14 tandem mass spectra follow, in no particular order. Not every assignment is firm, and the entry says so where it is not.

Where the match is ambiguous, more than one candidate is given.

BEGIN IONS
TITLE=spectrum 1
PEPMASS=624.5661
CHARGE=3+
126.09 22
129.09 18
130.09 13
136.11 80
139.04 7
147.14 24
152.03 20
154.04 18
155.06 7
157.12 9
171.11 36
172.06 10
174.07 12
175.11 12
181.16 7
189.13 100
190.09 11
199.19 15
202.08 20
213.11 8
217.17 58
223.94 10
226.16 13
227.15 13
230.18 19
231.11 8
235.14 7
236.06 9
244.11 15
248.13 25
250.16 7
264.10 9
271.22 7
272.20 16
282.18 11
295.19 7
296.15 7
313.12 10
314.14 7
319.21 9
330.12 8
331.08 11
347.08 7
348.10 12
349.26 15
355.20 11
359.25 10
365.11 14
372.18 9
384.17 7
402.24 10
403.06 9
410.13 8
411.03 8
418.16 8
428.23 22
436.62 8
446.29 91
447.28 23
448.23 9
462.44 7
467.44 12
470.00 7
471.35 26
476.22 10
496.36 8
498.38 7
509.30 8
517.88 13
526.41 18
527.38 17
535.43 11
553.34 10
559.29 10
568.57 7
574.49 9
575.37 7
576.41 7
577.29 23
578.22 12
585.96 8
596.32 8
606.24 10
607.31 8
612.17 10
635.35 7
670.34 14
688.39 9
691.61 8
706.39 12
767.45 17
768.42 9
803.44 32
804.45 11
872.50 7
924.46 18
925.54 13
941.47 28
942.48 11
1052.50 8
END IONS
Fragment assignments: no ion series assigned
Likeliest peptide: no peptide assigned

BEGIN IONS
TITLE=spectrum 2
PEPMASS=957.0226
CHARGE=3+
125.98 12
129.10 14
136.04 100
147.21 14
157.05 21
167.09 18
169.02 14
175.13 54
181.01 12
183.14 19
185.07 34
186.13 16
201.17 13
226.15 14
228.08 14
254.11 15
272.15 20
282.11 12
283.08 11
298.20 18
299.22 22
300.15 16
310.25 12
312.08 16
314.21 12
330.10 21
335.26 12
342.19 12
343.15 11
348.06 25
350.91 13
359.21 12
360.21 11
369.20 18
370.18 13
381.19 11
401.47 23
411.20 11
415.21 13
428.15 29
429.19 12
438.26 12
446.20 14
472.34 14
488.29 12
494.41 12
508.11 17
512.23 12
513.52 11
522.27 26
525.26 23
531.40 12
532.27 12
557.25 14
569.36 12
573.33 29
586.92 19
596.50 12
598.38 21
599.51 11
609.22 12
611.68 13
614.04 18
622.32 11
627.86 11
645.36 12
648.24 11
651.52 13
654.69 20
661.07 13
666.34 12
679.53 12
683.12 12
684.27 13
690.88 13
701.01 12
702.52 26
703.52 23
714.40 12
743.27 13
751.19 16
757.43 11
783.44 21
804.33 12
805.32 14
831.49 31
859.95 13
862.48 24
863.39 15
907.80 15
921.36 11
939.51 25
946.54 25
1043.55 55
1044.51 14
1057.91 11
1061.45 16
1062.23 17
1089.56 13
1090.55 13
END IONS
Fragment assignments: no ion series assigned
Likeliest peptide: unknown

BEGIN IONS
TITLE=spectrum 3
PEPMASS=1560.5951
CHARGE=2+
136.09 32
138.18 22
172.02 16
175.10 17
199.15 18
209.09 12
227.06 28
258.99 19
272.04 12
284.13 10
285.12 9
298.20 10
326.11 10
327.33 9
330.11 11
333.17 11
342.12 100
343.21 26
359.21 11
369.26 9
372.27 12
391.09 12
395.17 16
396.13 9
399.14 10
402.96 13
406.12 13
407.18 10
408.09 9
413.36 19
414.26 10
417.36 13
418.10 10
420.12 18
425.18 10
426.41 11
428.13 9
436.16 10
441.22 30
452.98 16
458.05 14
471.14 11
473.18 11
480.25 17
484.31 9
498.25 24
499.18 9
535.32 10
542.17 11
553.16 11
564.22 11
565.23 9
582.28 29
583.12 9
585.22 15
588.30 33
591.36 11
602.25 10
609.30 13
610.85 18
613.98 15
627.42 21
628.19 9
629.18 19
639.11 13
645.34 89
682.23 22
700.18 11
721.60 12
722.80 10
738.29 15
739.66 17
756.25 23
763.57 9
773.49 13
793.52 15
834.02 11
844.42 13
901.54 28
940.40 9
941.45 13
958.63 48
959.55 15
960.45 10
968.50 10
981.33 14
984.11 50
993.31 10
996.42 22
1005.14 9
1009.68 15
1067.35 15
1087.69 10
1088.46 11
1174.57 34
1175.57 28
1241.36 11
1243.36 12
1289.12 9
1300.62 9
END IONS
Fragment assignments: 175.10 = y1; 258.99 = b2; 333.17 = y3; 420.12 = y4; 582.28 = b5-H2O; 583.12 = b5-H2O isotope; 588.30 = y6; 645.34 = y7; 738.29 = b7-H2O; 756.25 = b7; 773.49 = y8; 844.42 = y9; 901.54 = y10; 958.63 = y11 or b9; 1087.69 = y12; 1174.57 = y13; 1175.57 = y13 isotope; 1241.36 = b12
Likeliest peptide: EEPEDVGMAPGEAS(ph)QGS(ph)DSEGGAQGPASASR, very likely
Mods: phosphorylation on S14 and phosphorylation on S17
Theoretical neutral mass: 3119.1700 Da
Error: +1.8 ppm

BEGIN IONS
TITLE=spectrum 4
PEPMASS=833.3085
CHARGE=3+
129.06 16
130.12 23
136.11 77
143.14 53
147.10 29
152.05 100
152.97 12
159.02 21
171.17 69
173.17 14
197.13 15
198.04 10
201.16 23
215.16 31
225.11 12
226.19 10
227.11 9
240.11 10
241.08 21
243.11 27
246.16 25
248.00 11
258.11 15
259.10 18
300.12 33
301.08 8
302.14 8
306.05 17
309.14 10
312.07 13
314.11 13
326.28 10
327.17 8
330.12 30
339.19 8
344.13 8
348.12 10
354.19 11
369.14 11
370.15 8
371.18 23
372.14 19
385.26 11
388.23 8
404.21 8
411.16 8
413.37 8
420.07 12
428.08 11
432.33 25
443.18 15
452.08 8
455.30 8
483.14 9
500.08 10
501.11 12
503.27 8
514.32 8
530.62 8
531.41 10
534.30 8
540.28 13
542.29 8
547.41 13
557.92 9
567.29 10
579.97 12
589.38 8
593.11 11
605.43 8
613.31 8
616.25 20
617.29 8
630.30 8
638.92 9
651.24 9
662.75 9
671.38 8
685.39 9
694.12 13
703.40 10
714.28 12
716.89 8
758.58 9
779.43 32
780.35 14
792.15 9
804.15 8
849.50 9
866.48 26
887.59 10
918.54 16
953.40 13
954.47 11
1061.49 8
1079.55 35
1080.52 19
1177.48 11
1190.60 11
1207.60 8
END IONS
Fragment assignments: 129.06 = y1-H2O; 130.12 = y1-NH3; 136.11 = imm(Y); 143.14 = a2; 147.10 = y1; 159.02 = imm(W); 171.17 = b2; 246.16 = y2; 300.12 = b3; 385.26 = a4; 432.33 = y3; 514.32 = a5; 542.29 = b5; 547.41 = y4; 589.38 = y10-H3PO4(2+); 616.25 = y5-H3PO4; 617.29 = y5-H3PO4 isotope; 671.38 = b6; 714.28 = y5; 779.43 = y6-H3PO4; 780.35 = y6-H3PO4 isotope; 866.48 = y7-H3PO4; 953.40 = y8-H3PO4; 1177.48 = y10-H3PO4
Likeliest peptide: VAELEEEQS(ph)QGS(ph)SSYS(ph)DWVK, likely or VAELEEEQS(ph)QGSS(ph)SYS(ph)DWVK, long shot

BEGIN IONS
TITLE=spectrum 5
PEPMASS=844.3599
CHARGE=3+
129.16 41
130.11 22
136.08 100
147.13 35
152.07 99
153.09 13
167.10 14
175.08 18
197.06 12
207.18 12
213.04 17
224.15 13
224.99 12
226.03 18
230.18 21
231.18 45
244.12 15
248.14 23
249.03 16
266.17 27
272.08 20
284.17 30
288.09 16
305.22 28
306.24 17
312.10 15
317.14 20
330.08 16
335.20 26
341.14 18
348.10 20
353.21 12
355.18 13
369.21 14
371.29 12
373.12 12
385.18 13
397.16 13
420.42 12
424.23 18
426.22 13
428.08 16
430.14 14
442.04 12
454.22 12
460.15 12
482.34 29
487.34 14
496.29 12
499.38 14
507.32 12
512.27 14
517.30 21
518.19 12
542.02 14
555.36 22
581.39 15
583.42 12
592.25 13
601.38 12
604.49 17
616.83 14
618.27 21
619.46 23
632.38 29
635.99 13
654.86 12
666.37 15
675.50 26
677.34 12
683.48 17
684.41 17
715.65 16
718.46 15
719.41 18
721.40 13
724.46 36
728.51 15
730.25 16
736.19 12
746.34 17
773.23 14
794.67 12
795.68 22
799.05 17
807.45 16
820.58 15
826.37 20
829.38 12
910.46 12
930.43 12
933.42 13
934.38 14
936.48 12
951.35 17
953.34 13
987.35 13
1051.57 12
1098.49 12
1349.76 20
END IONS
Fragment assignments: 129.16 = y1-H2O; 147.13 = y1; 230.18 = y2-H2O; 231.18 = y2-NH3; 248.14 = y2; 266.17 = b2; 335.20 = b3-H3PO4; 512.27 = b4-H2O; 517.30 = y5-H3PO4; 618.27 = b6-H3PO4 or y11-H3PO4(2+); 619.46 = b13-H3PO4(2+); 632.38 = y6-H3PO4; 719.41 = y7-H3PO4; 724.46 = y13(2+); 730.25 = y6; 807.45 = b15(2+); 829.38 = b7; 930.43 = b8; 987.35 = b9; 1098.49 = y10-H3PO4
Likeliest peptide: KHS(ph)PGEITGPGGHFMTSDSS(ph)LTK, toss-up or KHS(ph)PGEITGPGGHFMTSDS(ph)SLTK, long shot or KHS(ph)PGEITGPGGHFMTSDSSLT(ph)K, long shot or KHS(ph)PGEITGPGGHFMTS(ph)DSSLTK, long shot

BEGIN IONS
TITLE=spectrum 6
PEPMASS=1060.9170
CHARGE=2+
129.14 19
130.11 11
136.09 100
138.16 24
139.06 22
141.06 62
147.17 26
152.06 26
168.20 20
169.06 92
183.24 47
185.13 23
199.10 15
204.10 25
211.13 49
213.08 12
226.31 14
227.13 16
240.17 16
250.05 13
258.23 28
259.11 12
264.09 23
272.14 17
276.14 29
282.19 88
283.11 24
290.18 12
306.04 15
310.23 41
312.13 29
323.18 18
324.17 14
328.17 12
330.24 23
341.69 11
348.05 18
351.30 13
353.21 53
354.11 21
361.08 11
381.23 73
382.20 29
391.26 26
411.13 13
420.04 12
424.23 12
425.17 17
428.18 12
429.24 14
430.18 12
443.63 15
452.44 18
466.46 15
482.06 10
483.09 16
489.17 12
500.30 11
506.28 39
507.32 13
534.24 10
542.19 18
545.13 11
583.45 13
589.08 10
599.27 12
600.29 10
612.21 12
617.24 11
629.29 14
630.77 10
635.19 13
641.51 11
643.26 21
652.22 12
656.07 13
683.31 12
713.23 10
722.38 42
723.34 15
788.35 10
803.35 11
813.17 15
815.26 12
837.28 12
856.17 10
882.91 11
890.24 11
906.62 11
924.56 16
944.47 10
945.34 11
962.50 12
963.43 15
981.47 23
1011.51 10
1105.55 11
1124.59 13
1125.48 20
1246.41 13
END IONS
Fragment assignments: no ion series assigned
Likeliest peptide: not identified

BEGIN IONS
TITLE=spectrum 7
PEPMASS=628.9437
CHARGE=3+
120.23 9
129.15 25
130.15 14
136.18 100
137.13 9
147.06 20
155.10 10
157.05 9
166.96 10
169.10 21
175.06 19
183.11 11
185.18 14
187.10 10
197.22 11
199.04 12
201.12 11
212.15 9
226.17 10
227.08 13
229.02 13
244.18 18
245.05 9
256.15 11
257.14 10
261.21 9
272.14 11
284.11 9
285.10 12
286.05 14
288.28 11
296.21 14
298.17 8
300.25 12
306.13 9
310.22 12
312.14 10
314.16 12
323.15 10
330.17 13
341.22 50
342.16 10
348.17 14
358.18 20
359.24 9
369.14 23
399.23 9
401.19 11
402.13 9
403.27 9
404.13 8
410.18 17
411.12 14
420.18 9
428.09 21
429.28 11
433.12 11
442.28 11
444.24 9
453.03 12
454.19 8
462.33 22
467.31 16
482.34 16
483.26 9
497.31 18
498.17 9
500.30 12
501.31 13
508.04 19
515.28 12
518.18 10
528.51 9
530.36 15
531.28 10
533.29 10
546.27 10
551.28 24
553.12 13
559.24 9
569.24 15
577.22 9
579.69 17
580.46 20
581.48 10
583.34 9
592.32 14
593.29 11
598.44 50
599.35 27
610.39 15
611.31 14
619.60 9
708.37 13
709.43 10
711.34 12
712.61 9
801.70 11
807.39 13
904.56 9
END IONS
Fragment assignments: no ion series assigned
Likeliest peptide: no reliable match

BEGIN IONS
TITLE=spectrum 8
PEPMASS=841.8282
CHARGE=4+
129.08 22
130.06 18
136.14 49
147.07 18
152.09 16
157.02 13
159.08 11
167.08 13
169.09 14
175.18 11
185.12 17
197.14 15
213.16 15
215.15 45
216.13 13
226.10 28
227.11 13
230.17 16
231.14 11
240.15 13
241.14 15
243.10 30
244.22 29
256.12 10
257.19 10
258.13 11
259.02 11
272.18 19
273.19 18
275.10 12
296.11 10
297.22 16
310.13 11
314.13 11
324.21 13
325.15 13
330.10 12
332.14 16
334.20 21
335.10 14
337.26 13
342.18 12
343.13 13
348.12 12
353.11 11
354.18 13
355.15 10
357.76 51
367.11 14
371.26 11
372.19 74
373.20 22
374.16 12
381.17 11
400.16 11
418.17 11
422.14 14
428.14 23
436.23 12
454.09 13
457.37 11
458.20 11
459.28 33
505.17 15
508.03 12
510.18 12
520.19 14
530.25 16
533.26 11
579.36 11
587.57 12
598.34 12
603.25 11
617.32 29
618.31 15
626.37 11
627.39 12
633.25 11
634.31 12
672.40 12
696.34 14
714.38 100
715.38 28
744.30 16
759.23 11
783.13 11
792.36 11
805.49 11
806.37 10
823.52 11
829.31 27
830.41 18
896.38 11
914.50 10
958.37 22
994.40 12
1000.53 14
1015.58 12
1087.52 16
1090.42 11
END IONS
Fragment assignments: no ion series assigned
Likeliest peptide: no peptide assigned

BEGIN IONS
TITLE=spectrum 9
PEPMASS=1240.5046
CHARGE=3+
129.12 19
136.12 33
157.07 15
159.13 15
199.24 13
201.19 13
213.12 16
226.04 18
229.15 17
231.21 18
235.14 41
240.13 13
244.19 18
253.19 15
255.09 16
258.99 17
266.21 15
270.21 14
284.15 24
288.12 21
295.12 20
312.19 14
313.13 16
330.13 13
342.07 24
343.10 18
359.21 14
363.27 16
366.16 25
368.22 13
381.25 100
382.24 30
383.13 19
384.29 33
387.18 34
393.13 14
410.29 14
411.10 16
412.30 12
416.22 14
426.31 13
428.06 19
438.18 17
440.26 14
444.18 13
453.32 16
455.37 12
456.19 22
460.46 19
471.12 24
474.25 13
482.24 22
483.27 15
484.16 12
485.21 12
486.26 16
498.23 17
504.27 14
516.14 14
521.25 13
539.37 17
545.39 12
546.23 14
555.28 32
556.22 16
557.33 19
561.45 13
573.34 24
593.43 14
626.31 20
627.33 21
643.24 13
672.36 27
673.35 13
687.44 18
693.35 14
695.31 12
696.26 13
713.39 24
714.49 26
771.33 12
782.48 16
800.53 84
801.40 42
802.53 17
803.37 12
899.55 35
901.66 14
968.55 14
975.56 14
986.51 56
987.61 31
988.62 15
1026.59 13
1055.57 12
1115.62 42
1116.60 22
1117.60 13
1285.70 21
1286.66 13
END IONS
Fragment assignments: no ion series assigned
Likeliest peptide: no confident match

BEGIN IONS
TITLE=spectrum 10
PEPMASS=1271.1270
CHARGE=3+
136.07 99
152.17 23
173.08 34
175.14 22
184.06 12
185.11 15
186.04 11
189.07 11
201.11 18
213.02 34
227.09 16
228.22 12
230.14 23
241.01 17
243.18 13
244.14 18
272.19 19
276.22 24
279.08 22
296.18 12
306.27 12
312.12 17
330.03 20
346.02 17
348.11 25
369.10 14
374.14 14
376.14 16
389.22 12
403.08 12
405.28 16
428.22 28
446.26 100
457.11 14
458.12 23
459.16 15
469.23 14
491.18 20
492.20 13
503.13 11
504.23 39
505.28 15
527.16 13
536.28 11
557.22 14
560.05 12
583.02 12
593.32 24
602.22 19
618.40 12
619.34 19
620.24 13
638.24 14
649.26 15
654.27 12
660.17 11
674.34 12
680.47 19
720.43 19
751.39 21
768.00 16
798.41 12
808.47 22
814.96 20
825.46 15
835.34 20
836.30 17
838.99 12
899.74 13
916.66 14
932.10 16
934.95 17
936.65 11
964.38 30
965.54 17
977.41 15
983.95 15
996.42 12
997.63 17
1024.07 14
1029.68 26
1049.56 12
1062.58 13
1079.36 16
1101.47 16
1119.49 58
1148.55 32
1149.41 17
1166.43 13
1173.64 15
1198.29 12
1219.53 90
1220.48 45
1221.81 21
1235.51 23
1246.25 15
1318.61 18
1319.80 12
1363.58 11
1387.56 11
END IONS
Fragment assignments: 136.07 = imm(Y); 173.08 = a2; 175.14 = y1; 201.11 = b2; 276.22 = y2; 389.22 = b4; 405.28 = y3; 504.23 = y4; 505.28 = y4 isotope; 602.22 = y5-NH3; 619.34 = y5; 654.27 = b6; 720.43 = y6; 835.34 = y7; 964.38 = y8; 965.54 = y8 isotope; 997.63 = y17(2+); 1079.36 = y9; 1148.55 = y10-H3PO4; 1149.41 = y10-H3PO4 isotope; 1219.53 = y11-H3PO4; 1220.48 = y11-H3PO4 isotope; 1246.25 = y10; 1363.58 = b12-H3PO4
Likeliest peptide: TVSTQHS(ph)TES(ph)QDNDQPDYDSVAS(ph)DEDTDVETR, toss-up or TVSTQHS(ph)T(ph)ESQDNDQPDYDSVAS(ph)DEDTDVETR, long shot or TVSTQHS(ph)TESQDNDQPDYDS(ph)VAS(ph)DEDTDVETR, long shot

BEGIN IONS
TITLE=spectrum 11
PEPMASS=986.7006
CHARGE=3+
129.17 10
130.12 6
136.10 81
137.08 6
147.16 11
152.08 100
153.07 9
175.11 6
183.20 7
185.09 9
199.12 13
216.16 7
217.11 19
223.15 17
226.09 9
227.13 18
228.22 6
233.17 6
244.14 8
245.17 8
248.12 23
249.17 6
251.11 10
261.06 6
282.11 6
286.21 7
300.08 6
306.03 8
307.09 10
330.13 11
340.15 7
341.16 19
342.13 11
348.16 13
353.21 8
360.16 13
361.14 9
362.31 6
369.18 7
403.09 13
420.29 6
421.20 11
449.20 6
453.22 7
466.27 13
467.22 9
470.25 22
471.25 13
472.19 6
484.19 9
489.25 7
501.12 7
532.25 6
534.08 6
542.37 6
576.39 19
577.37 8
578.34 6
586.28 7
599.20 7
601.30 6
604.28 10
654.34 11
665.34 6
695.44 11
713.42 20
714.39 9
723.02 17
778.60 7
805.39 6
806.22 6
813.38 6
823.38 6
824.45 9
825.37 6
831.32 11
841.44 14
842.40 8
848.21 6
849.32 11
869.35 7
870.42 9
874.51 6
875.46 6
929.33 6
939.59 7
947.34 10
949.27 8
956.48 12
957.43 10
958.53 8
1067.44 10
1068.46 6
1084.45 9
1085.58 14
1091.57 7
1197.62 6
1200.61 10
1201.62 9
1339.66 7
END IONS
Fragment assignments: 129.17 = y1-H2O; 136.10 = imm(Y); 147.16 = y1; 223.15 = a2; 233.17 = b2-H2O; 248.12 = y2; 251.11 = b2; 348.16 = b3-H2O; 449.20 = b4-H2O; 489.25 = y4; 576.39 = y5; 577.37 = y5 isotope; 665.34 = b6-H3PO4; 695.44 = y6-H2O; 713.42 = y6; 714.39 = y6 isotope; 723.02 = y12(2+); 823.38 = y7-H2O; 824.45 = y7-NH3; 825.37 = y7-NH3 isotope; 841.44 = y7; 842.40 = y7 isotope; 947.34 = b8-H3PO4; 956.48 = y8; 1085.58 = y9; 1197.62 = y20-H3PO4(2+); 1200.61 = y10; 1201.62 = y10 isotope
Likeliest peptide: YSDTT(ph)DS(ph)DPENEPFDEDQHSQITK, likely or YSDT(ph)TDS(ph)DPENEPFDEDQHSQITK, long shot or YS(ph)DTTDS(ph)DPENEPFDEDQHSQITK, long shot

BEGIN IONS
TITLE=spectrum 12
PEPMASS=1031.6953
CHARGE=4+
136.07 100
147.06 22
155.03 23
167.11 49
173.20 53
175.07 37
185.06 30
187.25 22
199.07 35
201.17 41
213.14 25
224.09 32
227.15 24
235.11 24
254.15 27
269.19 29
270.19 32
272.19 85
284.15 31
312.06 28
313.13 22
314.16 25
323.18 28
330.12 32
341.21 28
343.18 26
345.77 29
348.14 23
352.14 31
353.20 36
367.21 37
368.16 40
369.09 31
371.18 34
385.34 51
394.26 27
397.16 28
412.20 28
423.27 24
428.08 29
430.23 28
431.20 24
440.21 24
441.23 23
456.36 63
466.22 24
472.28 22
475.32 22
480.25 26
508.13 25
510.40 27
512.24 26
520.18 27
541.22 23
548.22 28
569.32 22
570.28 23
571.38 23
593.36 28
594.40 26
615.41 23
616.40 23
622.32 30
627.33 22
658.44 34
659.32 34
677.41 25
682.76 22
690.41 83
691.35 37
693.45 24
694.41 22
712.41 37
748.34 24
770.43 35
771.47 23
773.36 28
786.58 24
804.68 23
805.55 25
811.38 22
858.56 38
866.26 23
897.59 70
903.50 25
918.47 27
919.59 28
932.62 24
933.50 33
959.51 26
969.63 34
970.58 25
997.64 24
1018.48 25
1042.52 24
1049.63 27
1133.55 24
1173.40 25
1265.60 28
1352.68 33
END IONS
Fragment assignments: no ion series assigned
Likeliest peptide: unknown

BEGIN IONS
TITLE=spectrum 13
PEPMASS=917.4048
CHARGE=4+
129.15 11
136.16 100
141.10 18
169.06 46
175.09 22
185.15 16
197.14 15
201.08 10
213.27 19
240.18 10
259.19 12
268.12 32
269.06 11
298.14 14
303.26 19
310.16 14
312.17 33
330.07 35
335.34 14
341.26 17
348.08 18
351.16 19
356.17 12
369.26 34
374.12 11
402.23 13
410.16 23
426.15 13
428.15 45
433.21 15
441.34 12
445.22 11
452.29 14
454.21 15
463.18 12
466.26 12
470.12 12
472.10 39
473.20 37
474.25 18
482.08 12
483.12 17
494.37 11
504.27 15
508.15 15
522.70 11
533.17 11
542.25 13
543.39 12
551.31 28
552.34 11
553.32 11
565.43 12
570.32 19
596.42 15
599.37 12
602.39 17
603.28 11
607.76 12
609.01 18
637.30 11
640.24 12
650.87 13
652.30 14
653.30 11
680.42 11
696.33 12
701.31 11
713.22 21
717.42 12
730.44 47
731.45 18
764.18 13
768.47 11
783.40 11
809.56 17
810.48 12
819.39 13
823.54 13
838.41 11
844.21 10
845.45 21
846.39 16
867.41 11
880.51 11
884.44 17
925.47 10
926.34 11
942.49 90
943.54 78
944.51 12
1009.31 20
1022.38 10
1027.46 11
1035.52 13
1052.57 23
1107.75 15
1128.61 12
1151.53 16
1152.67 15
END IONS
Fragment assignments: no ion series assigned
Likeliest peptide: no peptide assigned

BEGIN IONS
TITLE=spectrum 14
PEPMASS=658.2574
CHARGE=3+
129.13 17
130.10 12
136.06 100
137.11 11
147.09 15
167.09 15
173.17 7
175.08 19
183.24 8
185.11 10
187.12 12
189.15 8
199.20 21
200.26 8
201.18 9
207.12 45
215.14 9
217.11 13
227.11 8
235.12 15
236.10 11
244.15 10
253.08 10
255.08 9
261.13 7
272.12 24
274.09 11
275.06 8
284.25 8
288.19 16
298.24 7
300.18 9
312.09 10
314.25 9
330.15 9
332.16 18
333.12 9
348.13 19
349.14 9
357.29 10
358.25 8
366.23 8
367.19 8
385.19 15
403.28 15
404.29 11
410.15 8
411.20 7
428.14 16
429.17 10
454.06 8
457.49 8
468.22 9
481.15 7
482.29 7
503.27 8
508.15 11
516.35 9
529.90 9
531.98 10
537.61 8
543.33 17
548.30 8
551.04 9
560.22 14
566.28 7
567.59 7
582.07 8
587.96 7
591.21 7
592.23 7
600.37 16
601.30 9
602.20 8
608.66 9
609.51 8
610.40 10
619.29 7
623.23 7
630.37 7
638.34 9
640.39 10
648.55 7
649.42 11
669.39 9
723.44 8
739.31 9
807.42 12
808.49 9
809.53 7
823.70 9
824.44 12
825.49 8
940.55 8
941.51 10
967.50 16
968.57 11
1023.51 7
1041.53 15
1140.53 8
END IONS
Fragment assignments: 175.08 = y1; 207.12 = a2; 217.11 = b2-H2O; 235.12 = b2; 255.08 = y2-NH3; 272.12 = y2; 367.19 = y3-H2O; 385.19 = y3; 543.33 = y5; 560.22 = b10(2+); 566.28 = b5; 623.23 = b12-H3PO4(2+); 630.37 = y6
Likeliest peptide: SFSEDAVT(ph)DSS(ph)GSGTLPR, long shot or SFSEDAVT(ph)DS(ph)SGSGTLPR, long shot or SFSEDAVTDS(ph)S(ph)GSGTLPR, long shot or SFS(ph)EDAVTDSS(ph)GSGTLPR, long shot

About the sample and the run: The sample material stems from Mus musculus. Mass spectrometer used: Orbitrap Fusion Lumos. Fragment m/z values are accurate only to about 0.5.